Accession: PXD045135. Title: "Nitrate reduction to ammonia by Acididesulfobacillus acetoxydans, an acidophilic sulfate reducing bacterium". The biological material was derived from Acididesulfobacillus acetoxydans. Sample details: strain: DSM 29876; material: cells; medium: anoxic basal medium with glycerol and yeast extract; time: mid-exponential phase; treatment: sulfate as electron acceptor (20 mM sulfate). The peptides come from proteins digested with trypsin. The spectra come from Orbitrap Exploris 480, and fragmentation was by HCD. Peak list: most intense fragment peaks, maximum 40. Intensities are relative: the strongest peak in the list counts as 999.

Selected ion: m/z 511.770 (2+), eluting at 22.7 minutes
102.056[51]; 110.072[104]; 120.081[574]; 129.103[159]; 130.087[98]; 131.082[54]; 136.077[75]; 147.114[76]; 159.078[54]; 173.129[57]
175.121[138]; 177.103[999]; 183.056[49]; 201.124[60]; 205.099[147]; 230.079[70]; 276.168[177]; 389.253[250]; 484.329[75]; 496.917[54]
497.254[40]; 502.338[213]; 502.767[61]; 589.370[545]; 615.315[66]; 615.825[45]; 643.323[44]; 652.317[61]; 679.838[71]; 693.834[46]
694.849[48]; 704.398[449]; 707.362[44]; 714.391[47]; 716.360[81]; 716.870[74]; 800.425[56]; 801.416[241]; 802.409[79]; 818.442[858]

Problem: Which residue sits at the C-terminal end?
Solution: R, arginine.

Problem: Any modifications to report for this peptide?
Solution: No.

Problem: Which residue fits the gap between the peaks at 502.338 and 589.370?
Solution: Observed difference: 87.032. Matching residue: serine (S). Residue mass: 87.032.

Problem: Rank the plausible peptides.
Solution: GFNDSLLTR [0.99]

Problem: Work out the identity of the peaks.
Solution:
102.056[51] ?; 110.072[104] ?; 120.081[574] F immonium; 129.103[159] ?; 130.087[98] ?; 131.082[54] ?; 136.077[75] ?; 147.114[76] ?; 159.078[54] ?; 173.129[57] int(SL-CO)
175.121[138] y1; 177.103[999] a2; 183.056[49] ?; 201.124[60] int(SL); 205.099[147] b2; 230.079[70] int(ND); 276.168[177] y2; 389.253[250] y3; 484.329[75] y4-H2O; 496.917[54] ?
497.254[40] ?; 502.338[213] y4; 502.767[61] prec-H2O++; 589.370[545] y5; 615.315[66] ?; 615.825[45] ?; 643.323[44] ?; 652.317[61] ?; 679.838[71] ?; 693.834[46] ?
694.849[48] ?; 704.398[449] y6; 707.362[44] ?; 714.391[47] ?; 716.360[81] ?; 716.870[74] ?; 800.425[56] y7-H2O; 801.416[241] y7-NH3; 802.409[79] ?; 818.442[858] y7

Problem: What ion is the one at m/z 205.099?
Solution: m/z 205.099 corresponds to b2, i.e. the first 2 residues (GF), charge 1+.

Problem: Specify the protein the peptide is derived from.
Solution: DNA recombination RmuC (DEACI_4032, A0A8S0WA76), residues 66 to 74.

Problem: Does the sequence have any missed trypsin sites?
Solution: Zero missed sites.